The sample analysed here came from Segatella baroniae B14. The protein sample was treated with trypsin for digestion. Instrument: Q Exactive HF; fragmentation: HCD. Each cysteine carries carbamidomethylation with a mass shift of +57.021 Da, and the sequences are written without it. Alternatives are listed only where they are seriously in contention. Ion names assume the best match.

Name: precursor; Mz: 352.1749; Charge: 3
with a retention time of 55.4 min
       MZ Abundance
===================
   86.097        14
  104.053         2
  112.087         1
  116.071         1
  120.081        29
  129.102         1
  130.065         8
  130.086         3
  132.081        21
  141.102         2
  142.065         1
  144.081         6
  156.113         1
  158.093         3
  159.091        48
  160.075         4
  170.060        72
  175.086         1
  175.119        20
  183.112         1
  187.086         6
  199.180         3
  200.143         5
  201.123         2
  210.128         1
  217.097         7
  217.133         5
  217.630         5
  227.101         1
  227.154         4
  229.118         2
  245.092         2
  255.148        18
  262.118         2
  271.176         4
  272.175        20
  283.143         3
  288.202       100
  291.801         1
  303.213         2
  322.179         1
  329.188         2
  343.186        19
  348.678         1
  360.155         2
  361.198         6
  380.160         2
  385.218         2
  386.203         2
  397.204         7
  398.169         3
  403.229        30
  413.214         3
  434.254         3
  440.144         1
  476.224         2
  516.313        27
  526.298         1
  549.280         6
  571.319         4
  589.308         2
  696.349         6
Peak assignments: 175.119 (y1); 303.213 (y2); 434.254 (y3); 217.630 (y3++); 549.280 (y4); 696.349 (y5); 348.678 (y5++); 397.204 (y6++); 262.118 (b2); 158.093 (y1-NH3); 245.092 (b2-NH3); 104.053 (M immonium); 112.087 (R-NH3 immonium); 120.081 (F immonium)
Possible sequences:
- FNPFDMKR, 99%
Mods: none; Elemental formula: C48H71N13O12S; Calculated monoisotopic mass: 1053.5066 Da; Mass error: -3.5 ppm; Cleavages seen: 6 of 7; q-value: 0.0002; Organism: Segatella baroniae; Order not shown by the fragments: F1-N2